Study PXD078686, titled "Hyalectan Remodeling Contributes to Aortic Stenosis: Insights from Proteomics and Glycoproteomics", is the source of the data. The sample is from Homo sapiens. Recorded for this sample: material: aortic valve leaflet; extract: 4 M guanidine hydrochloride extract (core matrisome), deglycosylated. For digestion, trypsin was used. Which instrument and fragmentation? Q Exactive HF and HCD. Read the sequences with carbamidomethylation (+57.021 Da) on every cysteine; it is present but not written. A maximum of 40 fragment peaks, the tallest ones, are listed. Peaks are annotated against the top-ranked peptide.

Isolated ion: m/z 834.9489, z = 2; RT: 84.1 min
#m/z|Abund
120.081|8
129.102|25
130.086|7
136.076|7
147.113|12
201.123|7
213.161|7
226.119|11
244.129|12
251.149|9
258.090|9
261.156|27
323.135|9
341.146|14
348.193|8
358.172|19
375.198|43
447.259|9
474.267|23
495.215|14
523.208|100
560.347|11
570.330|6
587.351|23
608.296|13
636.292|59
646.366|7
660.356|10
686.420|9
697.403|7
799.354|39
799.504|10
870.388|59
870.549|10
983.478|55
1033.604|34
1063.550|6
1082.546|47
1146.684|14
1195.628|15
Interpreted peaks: 474.267 y4 | 587.351 y5 | 686.420 y6 | 799.504 y7 | 870.388 b8 | 983.478 b9 | 1082.546 b10 | 1195.628 b11 | 570.330 y5-NH3
Match: EQRNGPGMLVLTPTR, 90%
Modified residues: none
Monoisotopic mass: 1667.8777 Da
Error: +3.3 ppm
Matched intensity: 30%
Cleavages seen: 4 of 14
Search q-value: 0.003
Protein: Probable ATP-dependent RNA helicase DDX53 (DDX53, Q86TM3)
Neutral mass: 1667.883 Da
Order taken from the database: E1-M8, T12-R15